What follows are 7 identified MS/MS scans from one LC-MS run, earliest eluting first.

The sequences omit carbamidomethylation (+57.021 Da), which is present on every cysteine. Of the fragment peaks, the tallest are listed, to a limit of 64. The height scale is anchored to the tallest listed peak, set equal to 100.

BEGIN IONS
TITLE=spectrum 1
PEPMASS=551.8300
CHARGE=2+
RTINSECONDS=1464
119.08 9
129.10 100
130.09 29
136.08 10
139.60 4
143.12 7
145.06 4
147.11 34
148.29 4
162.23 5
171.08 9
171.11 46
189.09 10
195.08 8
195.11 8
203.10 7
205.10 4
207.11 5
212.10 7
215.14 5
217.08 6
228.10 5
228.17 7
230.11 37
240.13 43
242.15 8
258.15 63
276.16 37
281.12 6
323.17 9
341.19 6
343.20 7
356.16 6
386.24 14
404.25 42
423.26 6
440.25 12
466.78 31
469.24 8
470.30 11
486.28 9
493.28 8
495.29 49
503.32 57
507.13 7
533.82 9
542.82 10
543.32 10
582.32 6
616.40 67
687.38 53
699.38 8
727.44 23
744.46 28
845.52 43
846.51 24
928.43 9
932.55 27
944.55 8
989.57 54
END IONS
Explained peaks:
147.11,y1
276.16,y2
404.25,y3
503.32,y4
616.40,y5
744.46,y6
845.52,y7
423.26,y7 2+
258.15,b2
130.09,y1-NH3
386.24,y3-H2O
727.44,y6-NH3
240.13,b2-H2O
341.19,b3-H2O
582.32,b5-H2O
129.10,a1
542.82,precursor-H2O 2+
543.32,precursor-NH3 2+
203.10,TT internal
228.17,VK internal
230.11,TQ internal
343.20,TQL internal
470.30,LVKE internal
Candidate: (carb)-LTTQLVKEK
Estimated confidence: secure, 99%

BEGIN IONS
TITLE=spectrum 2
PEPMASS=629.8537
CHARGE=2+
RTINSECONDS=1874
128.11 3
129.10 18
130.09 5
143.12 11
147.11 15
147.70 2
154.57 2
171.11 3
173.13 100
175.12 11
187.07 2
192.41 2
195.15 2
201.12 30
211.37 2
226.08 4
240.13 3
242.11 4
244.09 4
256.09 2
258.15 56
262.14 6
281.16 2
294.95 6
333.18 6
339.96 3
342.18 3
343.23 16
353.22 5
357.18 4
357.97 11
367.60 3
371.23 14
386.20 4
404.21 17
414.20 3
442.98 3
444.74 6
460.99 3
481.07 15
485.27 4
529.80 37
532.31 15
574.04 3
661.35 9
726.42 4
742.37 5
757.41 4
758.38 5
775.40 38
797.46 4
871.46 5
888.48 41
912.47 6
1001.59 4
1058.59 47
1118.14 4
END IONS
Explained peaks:
147.11,y1
262.14,y2
333.18,y3
404.21,y4
532.31,y5
661.35,y6
775.40,y7
888.48,y8
444.74,y8 2+
1058.59,y10
529.80,y10 2+
201.12,b2
258.15,b3
371.23,b4
129.10,y1-H2O
130.09,y1-NH3
386.20,y4-H2O
758.38,y7-NH3
871.46,y8-NH3
240.13,b3-H2O
353.22,b4-H2O
173.13,a2
343.23,a4
143.12,IG-CO internal
171.11,IG internal
187.07,AD internal
226.08,NE-H2O internal
244.09,NE internal
357.18,INE internal
485.27,INEK internal
Candidate: SIGLINEKAADK
Estimated confidence: secure, 99%

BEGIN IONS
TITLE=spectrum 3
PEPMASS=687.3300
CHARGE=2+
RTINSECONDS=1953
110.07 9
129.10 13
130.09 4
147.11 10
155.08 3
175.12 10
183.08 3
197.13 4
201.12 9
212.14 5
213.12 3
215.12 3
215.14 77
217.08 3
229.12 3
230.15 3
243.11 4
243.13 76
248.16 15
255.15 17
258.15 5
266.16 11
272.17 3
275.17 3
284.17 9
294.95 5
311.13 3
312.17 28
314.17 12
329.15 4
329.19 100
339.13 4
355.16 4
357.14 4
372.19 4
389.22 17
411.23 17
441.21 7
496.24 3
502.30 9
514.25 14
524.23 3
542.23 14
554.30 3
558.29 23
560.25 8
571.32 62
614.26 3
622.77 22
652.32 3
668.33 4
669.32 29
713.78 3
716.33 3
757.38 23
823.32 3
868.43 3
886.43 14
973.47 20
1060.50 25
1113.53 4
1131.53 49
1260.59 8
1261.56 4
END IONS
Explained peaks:
147.11,y1
248.16,y2
411.23,y3
558.29,y4
757.38,y6
886.43,y7
973.47,y8
1060.50,y9
1131.53,y10
1260.59,y11
243.13,b2
314.17,b3
129.10,y1-H2O
130.09,y1-NH3
230.15,y2-H2O
668.33,y5-H2O
669.32,y5-NH3
868.43,y7-H2O
1113.53,y10-H2O
215.14,a2
217.08,SE internal
Candidate: IEASSEAQFYTK
Estimated confidence: probable, 90%

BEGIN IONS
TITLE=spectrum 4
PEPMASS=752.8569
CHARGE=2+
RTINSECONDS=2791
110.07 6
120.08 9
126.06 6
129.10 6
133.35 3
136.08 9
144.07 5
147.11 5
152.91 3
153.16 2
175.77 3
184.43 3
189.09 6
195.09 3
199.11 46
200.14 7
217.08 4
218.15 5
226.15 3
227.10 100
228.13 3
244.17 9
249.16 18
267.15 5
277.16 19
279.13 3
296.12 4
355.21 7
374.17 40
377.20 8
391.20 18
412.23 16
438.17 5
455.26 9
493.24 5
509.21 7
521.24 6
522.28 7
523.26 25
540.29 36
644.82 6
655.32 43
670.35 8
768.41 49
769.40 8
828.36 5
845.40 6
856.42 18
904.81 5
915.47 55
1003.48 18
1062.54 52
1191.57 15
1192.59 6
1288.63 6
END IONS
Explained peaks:
147.11,y1
218.15,y2
355.21,y3
412.23,y4
540.29,y5
655.32,y6
768.41,y7
915.47,y8
1062.54,y9
1191.57,y10
1288.63,y11
644.82,y11 2+
217.08,b2
129.10,y1-H2O
200.14,y2-H2O
523.26,y5-NH3
296.12,b3-H2O
189.09,a2
195.09,GH internal
199.11,TP internal
227.10,PE internal
374.17,PEF internal
438.17,DQGH internal
521.24,PEFF internal
110.07,immonium H
120.08,immonium F
Candidate: DTPEFFIDQGHAK
Estimated confidence: secure, 99%

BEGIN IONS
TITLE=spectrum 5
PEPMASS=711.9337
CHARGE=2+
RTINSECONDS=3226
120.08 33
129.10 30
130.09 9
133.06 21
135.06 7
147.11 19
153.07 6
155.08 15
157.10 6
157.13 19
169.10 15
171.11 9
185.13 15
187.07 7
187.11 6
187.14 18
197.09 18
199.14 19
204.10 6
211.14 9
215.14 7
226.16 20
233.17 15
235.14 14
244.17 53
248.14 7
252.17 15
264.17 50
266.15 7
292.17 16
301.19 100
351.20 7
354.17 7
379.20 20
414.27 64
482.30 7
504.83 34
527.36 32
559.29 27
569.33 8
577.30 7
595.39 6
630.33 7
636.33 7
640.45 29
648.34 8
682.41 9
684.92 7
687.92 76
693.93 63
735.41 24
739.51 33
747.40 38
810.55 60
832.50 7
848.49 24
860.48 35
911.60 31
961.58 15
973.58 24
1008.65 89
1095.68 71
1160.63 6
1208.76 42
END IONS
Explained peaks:
147.11,y1
244.17,y2
301.19,y3
414.27,y4
527.36,y5
640.45,y6
739.51,y7
810.55,y8
911.60,y9
1008.65,y10
504.83,y10 2+
1095.68,y11
1208.76,y12
129.10,y1-H2O
130.09,y1-NH3
226.16,y2-H2O
197.09,b2-H2O
187.11,a2
155.08,GP internal
171.11,AV internal
187.14,TL-CO internal
215.14,TL internal
482.30,PTAVL internal
595.39,PTAVLI internal
Candidate: (ac)-ATLSPTAVLILGPK
Estimated confidence: secure, 99%

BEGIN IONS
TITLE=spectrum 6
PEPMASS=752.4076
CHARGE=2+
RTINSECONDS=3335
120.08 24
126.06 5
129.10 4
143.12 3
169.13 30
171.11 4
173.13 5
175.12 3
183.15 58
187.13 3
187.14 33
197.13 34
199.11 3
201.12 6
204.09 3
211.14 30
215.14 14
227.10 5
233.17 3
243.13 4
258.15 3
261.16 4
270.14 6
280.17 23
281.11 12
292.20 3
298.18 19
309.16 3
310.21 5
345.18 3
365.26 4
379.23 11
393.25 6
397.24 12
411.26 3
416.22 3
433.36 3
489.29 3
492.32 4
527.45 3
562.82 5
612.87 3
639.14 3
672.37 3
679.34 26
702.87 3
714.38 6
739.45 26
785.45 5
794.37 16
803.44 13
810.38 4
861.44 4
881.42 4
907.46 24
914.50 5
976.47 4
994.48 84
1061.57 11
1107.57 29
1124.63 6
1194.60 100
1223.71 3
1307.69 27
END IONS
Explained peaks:
281.11,y2
679.34,y5
794.37,y6
907.46,y7
994.48,y8
1107.57,y9
1194.60,y10
1307.69,y11
702.87,y12 2+
197.13,b2
310.21,b3
397.24,b4
1223.71,b11
976.47,y8-H2O
292.20,b3-H2O
379.23,b4-H2O
492.32,b5-H2O
169.13,a2
173.13,IS-CO internal
183.15,PI-CO internal
201.12,IS internal
211.14,PI internal
215.14,LE-CO internal
243.13,LE internal
280.17,PIS-H2O internal
298.18,PIS internal
411.26,PISL internal
120.08,immonium F
Candidate: VPISLSIDRLEFD
Estimated confidence: secure, 99%

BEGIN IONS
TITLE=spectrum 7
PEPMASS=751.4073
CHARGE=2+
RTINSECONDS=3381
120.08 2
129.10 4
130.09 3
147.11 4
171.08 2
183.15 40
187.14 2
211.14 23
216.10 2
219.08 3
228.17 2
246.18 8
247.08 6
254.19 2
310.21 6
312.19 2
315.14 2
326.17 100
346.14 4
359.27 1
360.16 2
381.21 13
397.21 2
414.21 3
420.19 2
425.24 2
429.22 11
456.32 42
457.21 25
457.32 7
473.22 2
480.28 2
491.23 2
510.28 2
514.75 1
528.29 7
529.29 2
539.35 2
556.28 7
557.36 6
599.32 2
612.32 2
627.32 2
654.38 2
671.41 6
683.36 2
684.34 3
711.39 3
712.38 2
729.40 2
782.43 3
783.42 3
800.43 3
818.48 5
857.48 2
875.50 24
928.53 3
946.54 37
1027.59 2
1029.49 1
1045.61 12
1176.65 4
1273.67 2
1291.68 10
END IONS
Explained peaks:
147.11,y1
246.18,y2
359.27,y3
456.32,y4
557.36,y5
671.41,y6
818.48,y7
875.50,y8
946.54,y9
1045.61,y10
1176.65,y11
1291.68,y12
211.14,b2
326.17,b3
457.21,b4
556.28,b5
627.32,b6
684.34,b7
129.10,y1-H2O
130.09,y1-NH3
228.17,y2-H2O
539.35,y5-H2O
654.38,y6-NH3
857.48,y8-H2O
928.53,y9-H2O
1027.59,y10-H2O
1273.67,y12-H2O
183.15,a2
429.22,a4
599.32,a6
216.10,NT internal
219.08,DM-CO internal
247.08,DM internal
310.21,PLV internal
312.19,TPL internal
346.14,DMV internal
360.16,LDM internal
420.19,GFNT internal
120.08,immonium F
Candidate: PLDMVAGFNTPLVK
Estimated confidence: secure, 99%

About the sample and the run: organism=Homo sapiens. The peptide ions were fragmented by HCD.